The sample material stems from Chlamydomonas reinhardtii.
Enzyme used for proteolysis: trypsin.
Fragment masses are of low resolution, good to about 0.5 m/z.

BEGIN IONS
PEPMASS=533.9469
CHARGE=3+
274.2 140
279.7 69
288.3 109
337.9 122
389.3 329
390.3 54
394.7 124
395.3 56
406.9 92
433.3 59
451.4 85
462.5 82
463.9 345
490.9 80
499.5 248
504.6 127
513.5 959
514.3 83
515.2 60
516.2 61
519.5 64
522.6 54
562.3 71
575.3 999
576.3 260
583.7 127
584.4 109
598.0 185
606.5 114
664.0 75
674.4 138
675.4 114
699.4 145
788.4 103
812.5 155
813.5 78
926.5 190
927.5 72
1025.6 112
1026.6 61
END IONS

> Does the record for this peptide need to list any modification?
Modifications to report: none.

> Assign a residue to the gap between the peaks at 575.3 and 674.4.
With a residue mass of 99.1, valine (V) matches the gap of 99.1.

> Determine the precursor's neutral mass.
1598.819 Da, obtained as 3 × (m/z − 1.00728).

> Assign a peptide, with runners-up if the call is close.
DSFHVLINVWDVR
Assignment confidence: very strong

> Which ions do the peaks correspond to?
274.2  y2
288.3  y4 2+
337.9  y5 2+
389.3  y3
390.3  y3 isotope
394.7  y6 2+
406.9  b7 2+
451.4  y7 2+
463.9  b8 2+
513.5  b9 2+
575.3  y4
576.3  y4 isotope
606.5  b10 2+
664.0  b11 2+
674.4  y5
699.4  b6 or y11 2+
788.4  y6
812.5  b7
813.5  b7 isotope
926.5  b8
927.5  b8 isotope
1025.6  b9
1026.6  b9 isotope

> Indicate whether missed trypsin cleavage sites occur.
No.